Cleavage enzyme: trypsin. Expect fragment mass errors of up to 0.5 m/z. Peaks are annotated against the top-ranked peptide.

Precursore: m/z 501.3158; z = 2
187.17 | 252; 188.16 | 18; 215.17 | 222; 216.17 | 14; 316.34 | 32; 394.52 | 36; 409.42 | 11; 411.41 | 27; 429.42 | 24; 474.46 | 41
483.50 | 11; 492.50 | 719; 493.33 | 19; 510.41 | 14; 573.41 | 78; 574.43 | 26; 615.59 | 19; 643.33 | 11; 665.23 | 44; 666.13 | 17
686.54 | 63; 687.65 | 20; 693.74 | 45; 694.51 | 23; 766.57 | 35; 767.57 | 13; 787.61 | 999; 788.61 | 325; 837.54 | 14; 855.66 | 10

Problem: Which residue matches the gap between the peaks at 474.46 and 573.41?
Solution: Subtraction gives 98.95, which matches the residue mass of valine (V) (99.07).

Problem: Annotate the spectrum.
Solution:
y4: 474.46
y5 +V: 573.41
y6 +L: 686.54
y7 +T: 787.61
y7(2+): 394.52
b2 +TI: 215.17
b3 +T: 316.34
b4 +L: 429.42
b8: 855.66
b4-H2O: 411.41
a2: 187.17
prec-H2O(2+): 492.50
y5 13C: 574.43
y6 13C: 687.65
y7 13C: 788.61

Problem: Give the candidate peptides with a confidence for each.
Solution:
#1 TITLVDVLK | 99%

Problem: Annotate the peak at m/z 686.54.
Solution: Ion y6 is the peak at m/z 686.54: the last 6 residues (LVDVLK), charge 1+.

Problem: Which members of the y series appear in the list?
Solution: y4, y5, y6 and y7.